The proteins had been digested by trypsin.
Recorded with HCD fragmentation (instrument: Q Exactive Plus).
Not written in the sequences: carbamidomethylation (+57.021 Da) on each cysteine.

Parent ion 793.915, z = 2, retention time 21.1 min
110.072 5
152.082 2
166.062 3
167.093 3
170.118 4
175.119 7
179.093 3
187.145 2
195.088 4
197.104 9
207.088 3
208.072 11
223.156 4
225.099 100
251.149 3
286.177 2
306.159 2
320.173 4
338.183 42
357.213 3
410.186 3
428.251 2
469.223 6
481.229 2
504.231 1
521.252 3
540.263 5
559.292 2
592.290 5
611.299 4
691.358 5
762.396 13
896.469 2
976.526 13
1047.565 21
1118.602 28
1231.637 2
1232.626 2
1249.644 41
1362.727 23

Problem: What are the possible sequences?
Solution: SHIMAAK(+86.04)AVANTMR, probability 90%

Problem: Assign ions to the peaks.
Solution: b2 225.099 | b3 338.183 | y11 1249.644 | y10 1118.602 | y12 1362.727 | y9 1047.565 | y7 762.396 | y8 976.526 | a2 197.104 | y1 175.119 | b4 469.223 | y6 691.358 | y5 592.290 | imm. H 110.072 | b5 540.263 | b3-H2O 320.173 | b6 611.299 | int. HI-CO 223.156 | int. AAK(+86.04) 357.213 | b2-H2O 207.088 | y4 521.252 | int. HI 251.149 | b8 896.469 | y2 306.159 | int. AAK(+86.04)A 428.251 | int. AK(+86.04) 286.177 | y11-H2O 1231.637 | y11-NH3 1232.626

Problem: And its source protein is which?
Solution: T-complex protein 1 subunit epsilon (Cct5, P80316), residues 36 to 49.